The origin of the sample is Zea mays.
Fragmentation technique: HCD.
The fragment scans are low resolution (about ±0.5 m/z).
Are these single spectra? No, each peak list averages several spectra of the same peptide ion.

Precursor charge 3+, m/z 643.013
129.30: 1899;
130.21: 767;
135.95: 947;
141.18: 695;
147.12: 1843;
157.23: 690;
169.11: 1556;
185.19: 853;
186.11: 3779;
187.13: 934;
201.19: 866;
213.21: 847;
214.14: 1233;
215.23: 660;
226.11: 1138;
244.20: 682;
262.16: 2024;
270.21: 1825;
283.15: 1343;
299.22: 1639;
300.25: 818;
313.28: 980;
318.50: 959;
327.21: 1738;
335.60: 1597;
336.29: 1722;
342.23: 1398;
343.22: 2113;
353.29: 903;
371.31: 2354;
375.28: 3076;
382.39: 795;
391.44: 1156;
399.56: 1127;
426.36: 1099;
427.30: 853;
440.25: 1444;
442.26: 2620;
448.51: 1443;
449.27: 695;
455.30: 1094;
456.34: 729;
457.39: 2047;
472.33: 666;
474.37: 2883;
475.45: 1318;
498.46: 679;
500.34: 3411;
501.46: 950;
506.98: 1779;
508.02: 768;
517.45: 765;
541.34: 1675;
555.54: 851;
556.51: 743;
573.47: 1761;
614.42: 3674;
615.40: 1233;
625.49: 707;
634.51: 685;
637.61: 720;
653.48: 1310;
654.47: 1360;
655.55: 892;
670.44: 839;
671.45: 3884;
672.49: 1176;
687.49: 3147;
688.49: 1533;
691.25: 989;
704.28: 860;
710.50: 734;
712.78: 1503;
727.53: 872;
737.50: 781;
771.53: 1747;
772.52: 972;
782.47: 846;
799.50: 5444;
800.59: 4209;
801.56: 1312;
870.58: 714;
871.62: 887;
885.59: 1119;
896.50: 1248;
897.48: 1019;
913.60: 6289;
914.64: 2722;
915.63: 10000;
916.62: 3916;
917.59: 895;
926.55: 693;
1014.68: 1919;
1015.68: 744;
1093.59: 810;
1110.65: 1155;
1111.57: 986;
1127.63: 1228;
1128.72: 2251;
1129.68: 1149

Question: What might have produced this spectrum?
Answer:
* RLTENGQNVDLNVVLDK - near certain, 99%

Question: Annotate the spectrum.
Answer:
y1 147.12
b3^2+ 186.11
y2-H2O 244.20
y2 262.16
b2 270.21
b6^2+ 336.29
b3-H2O 353.29
b3 371.31
y3 375.28
b8-H2O^2+ 448.51
b8^2+ or y4-NH3 457.39
a4 472.33
y4 474.37
b4 500.34
b4 iso1 501.46
b9^2+ 506.98
y5 573.47
b5 614.42
b5 iso1 615.40
y6-NH3 670.44
b6 671.45
b6 iso1 672.49
y6 687.49
y6 iso1 688.49
b13^2+ 727.53
a7 771.53
b7-NH3 or y7-H2O 782.47
b7 799.50
y7 800.59
y7 iso1 801.56
b8 913.60
b8 iso1 914.64
y8 915.63
y8 iso1 916.62
y9 1014.68
y9 iso1 1015.68
y10-H2O or b10-NH3 1110.65
b10 1127.63
y10 1128.72
y10 iso1 1129.68

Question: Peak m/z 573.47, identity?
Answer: The signal at m/z 573.47 is annotated y5: the last 5 residues (VVLDK), charge 1+.